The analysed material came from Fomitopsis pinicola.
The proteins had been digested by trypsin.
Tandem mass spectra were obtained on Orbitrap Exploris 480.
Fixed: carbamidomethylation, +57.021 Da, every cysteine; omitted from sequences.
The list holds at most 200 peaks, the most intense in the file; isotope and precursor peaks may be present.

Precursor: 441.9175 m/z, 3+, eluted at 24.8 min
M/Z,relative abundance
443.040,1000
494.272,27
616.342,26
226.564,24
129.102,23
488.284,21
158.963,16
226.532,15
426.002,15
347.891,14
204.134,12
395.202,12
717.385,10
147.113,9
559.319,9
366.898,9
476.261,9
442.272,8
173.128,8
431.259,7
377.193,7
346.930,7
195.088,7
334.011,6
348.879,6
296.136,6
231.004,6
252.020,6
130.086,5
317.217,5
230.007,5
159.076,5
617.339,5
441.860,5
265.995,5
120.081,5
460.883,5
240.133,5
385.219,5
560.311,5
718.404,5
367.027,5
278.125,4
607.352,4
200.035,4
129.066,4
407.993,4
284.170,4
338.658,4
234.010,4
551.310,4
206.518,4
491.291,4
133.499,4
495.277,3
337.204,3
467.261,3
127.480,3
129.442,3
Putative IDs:
- GHTVVITGAGGGLGK - 0.99
Molecular formula: C57H98N18O18 | Calculated monoisotopic mass: 1322.7306 Da | Matched intensity: 15% | Bond coverage: 12 of 14 | Order not shown by the fragments: G1-H2
Fragment annotation:
494.272  b5+
616.342  y8+
129.102  y1-H2O+
488.284  y6+
204.134  y2+
395.202  b4+
717.385  y9+
147.113  y1+
559.319  y7+
476.261  b5-H2O+
431.259  y5+
377.193  b4-H2O+
195.088  b2+
296.136  b3+
130.086  y1-NH3+
317.217  y3+
159.076  int TG
278.125  b3-H2O+
607.352  b6+
129.066  int GA
495.277  b5+ iso1